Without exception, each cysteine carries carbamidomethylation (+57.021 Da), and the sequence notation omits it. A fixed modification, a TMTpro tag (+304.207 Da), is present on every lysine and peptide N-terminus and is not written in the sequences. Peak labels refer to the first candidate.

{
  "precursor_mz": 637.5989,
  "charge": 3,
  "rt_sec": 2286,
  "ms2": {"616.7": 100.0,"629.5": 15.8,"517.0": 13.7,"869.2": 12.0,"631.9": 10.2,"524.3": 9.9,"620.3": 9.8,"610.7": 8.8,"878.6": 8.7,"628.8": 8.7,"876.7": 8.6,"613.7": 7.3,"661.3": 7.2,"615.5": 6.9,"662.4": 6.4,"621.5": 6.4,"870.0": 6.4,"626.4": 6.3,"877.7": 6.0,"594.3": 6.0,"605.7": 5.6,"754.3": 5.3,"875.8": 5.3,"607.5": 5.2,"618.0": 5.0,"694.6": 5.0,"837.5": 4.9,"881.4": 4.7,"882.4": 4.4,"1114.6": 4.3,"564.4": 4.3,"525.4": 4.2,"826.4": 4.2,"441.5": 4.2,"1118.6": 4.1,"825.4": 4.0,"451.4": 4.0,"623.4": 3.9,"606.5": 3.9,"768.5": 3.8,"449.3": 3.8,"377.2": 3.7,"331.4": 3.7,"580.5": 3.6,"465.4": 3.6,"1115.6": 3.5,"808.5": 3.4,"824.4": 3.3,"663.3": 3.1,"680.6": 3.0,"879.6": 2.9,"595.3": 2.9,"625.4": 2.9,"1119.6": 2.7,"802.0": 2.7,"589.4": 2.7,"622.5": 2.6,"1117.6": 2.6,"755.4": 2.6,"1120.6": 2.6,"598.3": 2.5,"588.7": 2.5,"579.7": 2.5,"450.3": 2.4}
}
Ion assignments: y3 +SDR = 377.2, y4 +F = 524.3, y5 +H = 661.3, y6 +Y = 824.4, y7 +G = 881.4, b1 +C = 465.4, b2 +E = 594.3, b3 +C = 754.3, b11^2 = 869.2, b7-H2O^2 = 616.7, precursor-H2O^3 = 631.9, y4 isotope = 525.4, b2 isotope = 595.3, b3 isotope = 755.4
Peptide: CECM[Oxidation]EGYHFSDR (confidence 0.90)
Molecular formula: C72[13C]7H116N20[15N]2O27S3
Precursor mass error: +1.6 ppm
Explained intensity: 41%
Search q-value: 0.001
Source protein: Nidogen 1 (Nid1, F1LM84)
Position in protein: 735-746
Organism: Rattus norvegicus

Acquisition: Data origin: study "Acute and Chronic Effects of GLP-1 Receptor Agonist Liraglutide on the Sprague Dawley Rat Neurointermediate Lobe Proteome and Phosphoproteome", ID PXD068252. The sample was prepared from Rattus norvegicus. The sample: material: neurointermediate lobe of pituitary; strain: Sprague Dawley; fraction: 12. Peptides were produced with trypsin as the protease. Recorded with CID fragmentation (instrument: Orbitrap Fusion Lumos). Fragments were measured at unit resolution, so match them within 0.5 m/z.